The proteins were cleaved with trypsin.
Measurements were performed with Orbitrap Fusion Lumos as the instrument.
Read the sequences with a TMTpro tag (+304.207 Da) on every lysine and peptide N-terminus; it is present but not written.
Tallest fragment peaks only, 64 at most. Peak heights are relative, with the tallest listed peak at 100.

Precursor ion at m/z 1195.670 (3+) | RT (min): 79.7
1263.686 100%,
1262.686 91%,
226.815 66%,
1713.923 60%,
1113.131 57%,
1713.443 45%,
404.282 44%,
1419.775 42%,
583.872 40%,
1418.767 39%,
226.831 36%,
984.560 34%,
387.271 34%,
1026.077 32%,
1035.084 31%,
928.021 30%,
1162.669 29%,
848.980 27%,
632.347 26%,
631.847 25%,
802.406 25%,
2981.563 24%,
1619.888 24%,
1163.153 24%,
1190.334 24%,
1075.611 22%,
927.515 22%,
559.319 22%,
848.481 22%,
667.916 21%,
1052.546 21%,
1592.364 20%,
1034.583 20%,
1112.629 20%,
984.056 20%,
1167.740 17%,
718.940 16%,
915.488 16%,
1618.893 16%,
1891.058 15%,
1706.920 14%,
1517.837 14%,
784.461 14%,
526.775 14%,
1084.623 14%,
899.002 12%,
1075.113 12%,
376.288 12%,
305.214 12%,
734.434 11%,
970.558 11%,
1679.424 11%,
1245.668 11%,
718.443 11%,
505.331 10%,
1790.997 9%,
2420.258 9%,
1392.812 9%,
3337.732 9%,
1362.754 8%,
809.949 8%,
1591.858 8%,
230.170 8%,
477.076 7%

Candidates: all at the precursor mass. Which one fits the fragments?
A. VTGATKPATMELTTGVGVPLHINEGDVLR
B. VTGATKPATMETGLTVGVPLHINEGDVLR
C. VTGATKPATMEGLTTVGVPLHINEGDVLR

Selected: B, VTGATKPATMETGLTVGVPLHINEGDVLR. Looking at matched b and y ions, we get 19 for A, 24 for B and 22 for C.

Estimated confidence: 99%
Fragment ions:
intact tag: 305.214
a1: 376.288
y3: 387.271
b1: 404.282
b2: 505.331
y9^2: 526.775
y5: 559.319
b6^2: 583.872
y11^2: 631.847
y11^2+i: 632.347
b8^2: 667.916
b9^2: 718.443
b9^2+i: 718.940
b5: 734.434
y7: 802.406
y15^2: 809.949
b11^2: 848.481
b11^2+i: 848.980
b12^2: 899.002
y8: 915.488
b13^2: 927.515
b13^2+i: 928.021
b14^2: 984.056
b14^2+i: 984.560
b15-17^2: 1026.077
b15^2: 1034.583
b15^2+i: 1035.084
y9: 1052.546
b16-18^2: 1075.113
b16-17^2: 1075.611
b17^2: 1112.629
y11-17: 1245.668
y11: 1262.686
y11+i: 1263.686
y13: 1418.767
y13+i: 1419.775
y14: 1517.837
y15: 1618.893
y15+i: 1619.888